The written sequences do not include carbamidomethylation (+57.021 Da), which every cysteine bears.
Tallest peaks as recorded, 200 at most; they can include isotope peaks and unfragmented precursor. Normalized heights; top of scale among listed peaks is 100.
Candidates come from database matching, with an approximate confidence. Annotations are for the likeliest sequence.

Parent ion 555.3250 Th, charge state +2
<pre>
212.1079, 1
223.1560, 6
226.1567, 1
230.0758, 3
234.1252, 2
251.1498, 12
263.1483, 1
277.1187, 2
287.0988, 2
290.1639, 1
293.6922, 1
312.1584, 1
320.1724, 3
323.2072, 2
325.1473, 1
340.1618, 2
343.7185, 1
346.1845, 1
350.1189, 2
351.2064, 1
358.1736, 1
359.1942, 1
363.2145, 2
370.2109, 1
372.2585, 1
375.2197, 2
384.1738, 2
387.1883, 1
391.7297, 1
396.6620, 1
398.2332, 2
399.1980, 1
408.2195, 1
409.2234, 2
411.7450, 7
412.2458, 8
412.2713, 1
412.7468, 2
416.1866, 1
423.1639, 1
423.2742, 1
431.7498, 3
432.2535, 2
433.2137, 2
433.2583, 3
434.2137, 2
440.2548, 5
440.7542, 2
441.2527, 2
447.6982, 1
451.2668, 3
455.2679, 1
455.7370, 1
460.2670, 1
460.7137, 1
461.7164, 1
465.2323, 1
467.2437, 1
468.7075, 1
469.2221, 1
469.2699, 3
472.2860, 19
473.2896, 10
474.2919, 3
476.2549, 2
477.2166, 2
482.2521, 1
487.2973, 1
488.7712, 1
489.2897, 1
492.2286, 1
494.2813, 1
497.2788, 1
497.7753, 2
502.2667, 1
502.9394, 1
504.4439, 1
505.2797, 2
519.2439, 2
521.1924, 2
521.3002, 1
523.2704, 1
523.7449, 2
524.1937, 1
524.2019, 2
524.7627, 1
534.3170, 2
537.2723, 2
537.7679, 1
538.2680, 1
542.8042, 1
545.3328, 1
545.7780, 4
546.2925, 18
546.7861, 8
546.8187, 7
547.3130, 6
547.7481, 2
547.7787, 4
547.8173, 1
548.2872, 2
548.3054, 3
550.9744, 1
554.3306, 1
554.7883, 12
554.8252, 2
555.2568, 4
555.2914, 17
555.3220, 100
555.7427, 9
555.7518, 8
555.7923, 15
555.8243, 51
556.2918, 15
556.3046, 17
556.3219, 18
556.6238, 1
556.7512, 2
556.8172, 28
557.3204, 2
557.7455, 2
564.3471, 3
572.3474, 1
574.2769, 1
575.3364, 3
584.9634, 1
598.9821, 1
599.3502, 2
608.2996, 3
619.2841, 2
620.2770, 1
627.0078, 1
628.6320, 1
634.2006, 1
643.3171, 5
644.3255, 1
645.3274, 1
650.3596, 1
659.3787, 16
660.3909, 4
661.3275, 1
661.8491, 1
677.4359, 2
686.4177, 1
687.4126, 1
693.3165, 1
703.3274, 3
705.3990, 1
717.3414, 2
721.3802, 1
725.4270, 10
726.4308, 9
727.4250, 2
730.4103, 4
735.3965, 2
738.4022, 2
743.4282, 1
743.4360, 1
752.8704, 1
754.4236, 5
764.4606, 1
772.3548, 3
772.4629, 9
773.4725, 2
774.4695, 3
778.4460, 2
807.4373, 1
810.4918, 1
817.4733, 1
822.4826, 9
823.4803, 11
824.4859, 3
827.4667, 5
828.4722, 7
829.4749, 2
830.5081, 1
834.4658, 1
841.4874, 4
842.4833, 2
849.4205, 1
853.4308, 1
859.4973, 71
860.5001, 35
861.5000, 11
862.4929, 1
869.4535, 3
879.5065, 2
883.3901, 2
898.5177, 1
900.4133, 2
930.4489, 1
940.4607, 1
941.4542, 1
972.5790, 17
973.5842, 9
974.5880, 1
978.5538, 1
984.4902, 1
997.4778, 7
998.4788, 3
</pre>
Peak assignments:
y_3 +GNR	346.1845
y_4 +S	433.2137
y_5 +I	546.2925
y_6 +L	659.3787
y_7 +L	772.4629
y_8 +S	859.4973
y_9 +L	972.5790
b_2 +HL	251.1498
b_4 +SL	451.2668
b_5 +L	564.3471
b_6 +I	677.4359
b_7 +S	764.4606
y_4-NH3	416.1866
y_8-H2O	841.4874
b_3-H2O	320.1724
b_4-H2O	433.2583
a_2	223.1560
precursor-NH3 2+	546.8187
precursor 2+	555.3220
y_7 isotope	773.4725
y_8-H2O isotope	842.4833
y_8 isotope	860.5001
y_8 2nd isotope	861.5000
y_9 isotope	973.5842
y_9 2nd isotope	974.5880
Shortlist:
#1 HLSLLISGNR (0.99)
Modified residues: none
Molecular formula: C48H84N16O14
Monoisotopic mass: 1108.6353 Da
Error: +0.1 ppm
Intensity explained: 38%
Precursor neutral mass: 1108.635 Da
Further peaks fit a co-eluting peptide: IGSDYTVDLK (2+), giving y_3 375.2197, y_4 474.2919, y_5 575.3364, y_6 738.4022, y_7 853.4308, y_8 940.4607, y_9 997.4778

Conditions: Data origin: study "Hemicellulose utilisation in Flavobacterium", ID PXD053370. Taxon: Flavobacterium sp. F52. Sample details: material: whole cells; medium: minimal A medium with glucose. The sample was digested using trypsin. The mass spectrometer was Orbitrap Fusion.